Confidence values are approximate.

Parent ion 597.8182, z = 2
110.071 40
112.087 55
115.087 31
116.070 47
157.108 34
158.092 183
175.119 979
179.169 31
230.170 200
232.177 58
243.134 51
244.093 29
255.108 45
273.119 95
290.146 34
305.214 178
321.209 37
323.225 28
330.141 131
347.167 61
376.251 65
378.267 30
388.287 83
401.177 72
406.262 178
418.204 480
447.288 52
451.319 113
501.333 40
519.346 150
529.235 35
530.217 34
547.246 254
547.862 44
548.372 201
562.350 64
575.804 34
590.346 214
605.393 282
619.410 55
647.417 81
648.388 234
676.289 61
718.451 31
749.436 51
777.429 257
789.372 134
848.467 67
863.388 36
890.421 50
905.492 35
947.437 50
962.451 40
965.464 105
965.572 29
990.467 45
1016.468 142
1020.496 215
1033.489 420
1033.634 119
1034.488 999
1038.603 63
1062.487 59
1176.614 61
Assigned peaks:
175.119,y1 +R
290.146,y2 +D
347.167,y3 +G
418.204,y4 +A
547.246,y5 +E
676.289,y6 +E
789.372,y7 +L
406.262,b1 +(+304.21)-T
519.346,b2 +L
648.388,b3 +E
777.429,b4 +E
848.467,b5 +A
905.492,b6 +G
157.108,y1-H2O
158.092,y1-NH3
273.119,y2-NH3
330.141,y3-NH3
401.177,y4-NH3
529.235,y5-H2O
530.217,y5-NH3
501.333,b2-H2O
378.267,a1
749.436,a4
243.134,int. LE
244.093,int. AGD
112.087,immonium R-NH3
305.214,tag ion
Shortlist:
- (+304.21)-TLEEAGDR [99%]
Calculated monoisotopic mass: 1193.6213 Da | Precursor error: +0.5 ppm | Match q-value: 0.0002 | Organism: Mus musculus | Observed mass: 1193.622 Da | Residues whose order the peaks leave open: none

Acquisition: Taxonomy: Mus musculus. Conditions of this sample: strain: C57BL/6J; genotype: wild type; mixed in run: ages 6, 15, 24 and 30 months. Proteins were digested with trypsin. Analysis was carried out on Orbitrap Fusion Lumos.